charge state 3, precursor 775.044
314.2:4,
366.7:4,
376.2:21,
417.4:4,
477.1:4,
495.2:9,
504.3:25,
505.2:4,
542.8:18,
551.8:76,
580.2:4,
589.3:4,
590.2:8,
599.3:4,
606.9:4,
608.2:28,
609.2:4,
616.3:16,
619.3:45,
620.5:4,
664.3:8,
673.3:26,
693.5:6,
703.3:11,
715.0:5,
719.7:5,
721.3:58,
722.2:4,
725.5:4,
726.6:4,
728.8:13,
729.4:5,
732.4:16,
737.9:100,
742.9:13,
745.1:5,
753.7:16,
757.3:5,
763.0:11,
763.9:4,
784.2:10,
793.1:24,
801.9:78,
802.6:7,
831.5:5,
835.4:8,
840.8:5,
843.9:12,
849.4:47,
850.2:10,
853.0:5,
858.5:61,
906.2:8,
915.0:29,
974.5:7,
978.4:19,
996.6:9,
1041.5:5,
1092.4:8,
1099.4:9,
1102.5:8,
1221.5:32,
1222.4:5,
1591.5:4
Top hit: DSEYLLQENEPDGTLDQK[+229.1629]
Probability correct: 0.99
Could also be: none close
Chemical formula: C96[13C]4H156N23[15N]O39 | Matched intensity: 84% | Backbone bonds with an ion: 13 of 17 | Taxon: Homo sapiens
Matched peaks: 737.9 (y(11)^2); 801.9 (y(12)^2); 551.8 (y(8)^2); 858.5 (y(13)^2); 721.3 (b(6)); 849.4 (b(7)); 619.3 (y(3)); 1221.5 (b(10)); 915.0 (y(14)^2); 608.2 (b(5)); 673.3 (y(10)^2); 504.3 (y(2)); 793.1 (y(12)-H2O^2); 376.2 (y(1)); 978.4 (b(8)); 616.3 (y(9)^2); 732.4 (y(4)); 728.8 (y(11)-H2O^2); 843.9 (b(15)-H2O^2); 703.3 (b(6)-H2O); 850.2 (b(7) 13C); 996.6 (y(15)^2); 495.2 (b(4)); 906.2 (y(14)-H2O^2); 1092.4 (b(9)); 590.2 (b(5)-H2O); 664.3 (y(10)-H2O^2); 1102.5 (y(8)); 974.5 (b(17)^2); 1222.4 (b(10) 13C); 853.0 (b(15)^2); 722.2 (b(6) 13C); 505.2 (y(2) 13C); 366.7 (y(4)^2); 620.5 (y(3) 13C); 609.2 (b(5) 13C); 580.2 (a(5)); 1591.5 (b(14)); 417.4 (y(5)^2); 477.1 (b(4)-H2O); 314.2 (b(3)-H2O)

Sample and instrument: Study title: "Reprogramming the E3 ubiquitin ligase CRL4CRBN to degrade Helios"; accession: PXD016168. Organism of origin: Homo sapiens. The sample: run type: fraction series; strain: Jurkat; material: cells; health: T-cell acute lymphoblastic leukemia cell line; time: 4 hours; tmt channels: vehicle (DMSO) x3, ALV1 1 µM, ALV2 1 µM; fraction: 1. Protease: trypsin. How were the spectra acquired? On Orbitrap Fusion Lumos, using CID. Expect fragment mass errors of up to 0.5 m/z.